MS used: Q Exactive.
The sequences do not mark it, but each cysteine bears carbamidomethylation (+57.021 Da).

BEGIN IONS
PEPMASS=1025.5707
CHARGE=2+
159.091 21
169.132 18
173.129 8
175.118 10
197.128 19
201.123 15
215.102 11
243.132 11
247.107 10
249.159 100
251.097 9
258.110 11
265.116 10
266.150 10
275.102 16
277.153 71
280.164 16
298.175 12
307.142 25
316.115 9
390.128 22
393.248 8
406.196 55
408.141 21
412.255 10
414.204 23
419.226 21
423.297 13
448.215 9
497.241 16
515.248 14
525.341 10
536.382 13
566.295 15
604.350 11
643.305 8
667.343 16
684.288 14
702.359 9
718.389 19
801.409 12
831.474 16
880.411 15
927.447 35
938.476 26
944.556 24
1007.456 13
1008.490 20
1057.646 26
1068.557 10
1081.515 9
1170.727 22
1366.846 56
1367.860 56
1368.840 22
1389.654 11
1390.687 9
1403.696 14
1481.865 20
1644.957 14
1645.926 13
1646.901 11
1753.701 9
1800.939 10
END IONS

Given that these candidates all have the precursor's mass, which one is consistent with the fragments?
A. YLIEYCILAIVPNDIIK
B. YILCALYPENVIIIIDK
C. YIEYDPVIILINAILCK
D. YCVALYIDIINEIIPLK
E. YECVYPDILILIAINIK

Candidate C: YIEYDPVIILINAILCK.

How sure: 99%
Assigned peaks:
169.132 internal-PV-CO
197.128 internal-PV
243.132 internal-IE
249.159 a2
277.153 b2
307.142 y2
390.128 internal-EYD-H2O
406.196 b3
408.141 internal-EYD
412.255 internal-LINA
423.297 internal-PVII
536.382 internal-PVIIL
604.350 y5
684.288 b5
718.389 y6
831.474 y7
880.411 b7
944.556 y8
1057.646 y9
1170.727 y10
1366.846 y12
1367.860 y12 iso1
1481.865 y13
1644.957 y14